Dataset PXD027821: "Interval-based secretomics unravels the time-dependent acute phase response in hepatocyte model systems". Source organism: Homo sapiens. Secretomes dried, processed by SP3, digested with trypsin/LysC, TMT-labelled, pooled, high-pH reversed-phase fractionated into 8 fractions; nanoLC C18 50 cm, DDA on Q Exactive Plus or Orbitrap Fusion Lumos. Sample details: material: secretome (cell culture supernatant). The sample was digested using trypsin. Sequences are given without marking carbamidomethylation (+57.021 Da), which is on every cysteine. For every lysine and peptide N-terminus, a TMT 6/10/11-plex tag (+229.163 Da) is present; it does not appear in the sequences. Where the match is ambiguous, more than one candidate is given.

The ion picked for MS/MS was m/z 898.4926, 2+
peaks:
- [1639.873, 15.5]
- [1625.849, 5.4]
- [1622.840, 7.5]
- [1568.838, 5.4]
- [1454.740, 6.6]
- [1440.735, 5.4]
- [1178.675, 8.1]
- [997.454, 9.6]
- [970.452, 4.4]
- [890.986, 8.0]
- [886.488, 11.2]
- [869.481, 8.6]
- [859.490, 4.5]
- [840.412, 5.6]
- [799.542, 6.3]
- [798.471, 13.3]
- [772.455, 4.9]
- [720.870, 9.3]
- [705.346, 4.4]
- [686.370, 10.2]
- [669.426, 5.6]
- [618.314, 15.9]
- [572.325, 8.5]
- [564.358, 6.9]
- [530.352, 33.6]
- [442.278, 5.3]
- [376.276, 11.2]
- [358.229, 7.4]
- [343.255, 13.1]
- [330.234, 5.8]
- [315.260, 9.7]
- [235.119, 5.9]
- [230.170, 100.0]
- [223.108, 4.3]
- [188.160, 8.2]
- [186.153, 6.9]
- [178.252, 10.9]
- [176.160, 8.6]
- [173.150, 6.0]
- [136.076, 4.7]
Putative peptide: LCDSYEIRPGK
Est. probability: 99%
Monoisotopic mass: 1794.9704 Da | Error: +0.1 ppm | Matched intensity: 51% | Cleavages seen: 6 of 10 | From protein: Heterogeneous nuclear ribonucleoprotein R (HNRNPR, O43390) | Location: 225-235 | Species: Homo sapiens | Neutral mass: 1794.971 Da | Order taken from the database: C2-D3, Y5-E6, I7-R8, P9-G10
Fragment assignments: 376.276 = y1; 530.352 = y3; 799.542 = y5; 1178.675 = y8; 343.255 = b1; 618.314 = b3; 705.346 = b4; 997.454 = b6; 669.426 = y4-NH3; 315.260 = a1; 136.076 = imm Y; 230.170 = tag ion